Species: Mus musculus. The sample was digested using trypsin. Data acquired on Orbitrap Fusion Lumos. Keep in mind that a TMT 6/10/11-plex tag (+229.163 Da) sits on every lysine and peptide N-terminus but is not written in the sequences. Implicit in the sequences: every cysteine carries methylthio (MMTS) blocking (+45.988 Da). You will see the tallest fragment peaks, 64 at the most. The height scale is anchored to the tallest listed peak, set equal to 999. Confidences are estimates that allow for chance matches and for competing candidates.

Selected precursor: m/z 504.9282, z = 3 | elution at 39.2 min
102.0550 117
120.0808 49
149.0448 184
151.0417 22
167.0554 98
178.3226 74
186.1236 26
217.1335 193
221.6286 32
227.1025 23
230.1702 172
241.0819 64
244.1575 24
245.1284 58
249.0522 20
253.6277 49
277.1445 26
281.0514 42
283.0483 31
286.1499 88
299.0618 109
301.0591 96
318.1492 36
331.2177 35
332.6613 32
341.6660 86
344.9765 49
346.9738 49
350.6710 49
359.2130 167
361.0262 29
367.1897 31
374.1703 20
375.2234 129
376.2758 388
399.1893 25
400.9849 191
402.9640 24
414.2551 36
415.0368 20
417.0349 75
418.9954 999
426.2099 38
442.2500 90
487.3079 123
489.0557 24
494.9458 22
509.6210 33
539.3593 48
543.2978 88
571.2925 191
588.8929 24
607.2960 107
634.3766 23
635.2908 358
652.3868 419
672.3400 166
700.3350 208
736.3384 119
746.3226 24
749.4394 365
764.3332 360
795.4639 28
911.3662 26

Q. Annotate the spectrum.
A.
  102.0550 immonium E
  120.0808 immonium F
  230.1702 intact tag
  244.1575 y(2)-H2O²⁺
  331.2177 a(1)
  359.2130 b(1)
  374.1703 EPF internal
  375.2234 y(4)²⁺
  376.2758 y(1)
  442.2500 b(2)-CH4SO
  487.3079 y(2)-H2O
  571.2925 b(3)-CH4SO
  607.2960 a(3)
  634.3766 y(3)-H2O
  635.2908 b(3)
  652.3868 y(3)
  700.3350 b(4)-CH4SO
  736.3384 a(4)
  746.3226 b(4)-H2O
  749.4394 y(4)
  764.3332 b(4)

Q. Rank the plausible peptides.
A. EM[Oxidation]EEPFEK (prob. 99%)

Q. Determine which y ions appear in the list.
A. y1, y3 and y4.